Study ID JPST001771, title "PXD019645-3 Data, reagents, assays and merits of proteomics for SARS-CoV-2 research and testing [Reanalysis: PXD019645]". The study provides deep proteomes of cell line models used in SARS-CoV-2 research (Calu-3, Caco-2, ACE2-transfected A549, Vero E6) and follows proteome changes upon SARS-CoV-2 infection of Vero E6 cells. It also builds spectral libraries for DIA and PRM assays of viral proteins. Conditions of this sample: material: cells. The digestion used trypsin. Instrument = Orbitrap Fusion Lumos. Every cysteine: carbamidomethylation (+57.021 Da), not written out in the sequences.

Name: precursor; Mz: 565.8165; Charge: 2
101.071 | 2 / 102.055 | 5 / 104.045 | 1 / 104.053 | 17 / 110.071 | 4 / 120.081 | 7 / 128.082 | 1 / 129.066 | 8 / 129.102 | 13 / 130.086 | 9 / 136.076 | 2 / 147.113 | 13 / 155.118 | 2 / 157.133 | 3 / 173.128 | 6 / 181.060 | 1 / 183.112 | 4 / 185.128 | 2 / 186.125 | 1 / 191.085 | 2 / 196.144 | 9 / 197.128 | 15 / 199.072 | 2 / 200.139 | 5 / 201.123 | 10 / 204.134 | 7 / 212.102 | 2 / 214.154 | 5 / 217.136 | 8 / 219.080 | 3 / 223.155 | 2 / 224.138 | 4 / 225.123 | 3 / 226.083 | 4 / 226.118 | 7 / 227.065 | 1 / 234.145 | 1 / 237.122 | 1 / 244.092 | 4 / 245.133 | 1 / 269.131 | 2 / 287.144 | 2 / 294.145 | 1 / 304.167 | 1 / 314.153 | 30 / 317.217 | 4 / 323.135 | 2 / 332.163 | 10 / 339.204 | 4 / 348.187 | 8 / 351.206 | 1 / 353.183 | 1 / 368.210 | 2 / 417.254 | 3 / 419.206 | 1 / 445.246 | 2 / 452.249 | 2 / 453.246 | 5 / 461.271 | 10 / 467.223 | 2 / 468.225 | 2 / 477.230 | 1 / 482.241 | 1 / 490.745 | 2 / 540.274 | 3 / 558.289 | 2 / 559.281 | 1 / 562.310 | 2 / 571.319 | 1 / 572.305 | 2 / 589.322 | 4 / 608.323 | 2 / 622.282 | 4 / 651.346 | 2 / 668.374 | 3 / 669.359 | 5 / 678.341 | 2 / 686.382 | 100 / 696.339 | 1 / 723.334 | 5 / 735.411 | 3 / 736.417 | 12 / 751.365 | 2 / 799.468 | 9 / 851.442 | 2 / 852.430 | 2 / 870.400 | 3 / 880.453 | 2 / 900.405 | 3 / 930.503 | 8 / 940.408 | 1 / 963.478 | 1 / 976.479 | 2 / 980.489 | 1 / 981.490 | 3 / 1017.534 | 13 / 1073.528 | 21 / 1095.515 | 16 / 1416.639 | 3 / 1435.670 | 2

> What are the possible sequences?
{"ISMIPQLNSK": "99%"}

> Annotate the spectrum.
147.113 [y1] | 234.145 [y2] | 348.187 [y3] | 461.271 [y4] | 589.322 [y5] | 686.382 [y6] | 799.468 [y7] | 930.503 [y8] | 1017.534 [y9] | 201.123 [b2] | 332.163 [b3] | 445.246 [b4] | 129.102 [y1-H2O] | 130.086 [y1-NH3] | 571.319 [y5-H2O] | 572.305 [y5-NH3] | 668.374 [y6-H2O] | 669.359 [y6-NH3] | 183.112 [b2-H2O] | 314.153 [b3-H2O] | 880.453 [b8-NH3] | 173.128 [a2] | 304.167 [a3] | 417.254 [a4] | 191.085 [int SM-CO] | 217.136 [int MI-CO] | 219.080 [int SM] | 226.118 [int PQ] | 245.133 [int MI] | 339.204 [int IPQ] | 453.246 [int PQLN] | 540.274 [int PQLNS] | 101.071 [imm. Q] | 104.053 [imm. M]

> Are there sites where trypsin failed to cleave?
Count: 0.

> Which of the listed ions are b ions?
b2, b3 and b4.

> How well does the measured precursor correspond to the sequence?
Calc. m/z 565.8155, error +1.7 ppm.

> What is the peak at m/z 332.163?
At m/z 332.163 the ion is b3, which denotes the first 3 residues (ISM), charge 1+.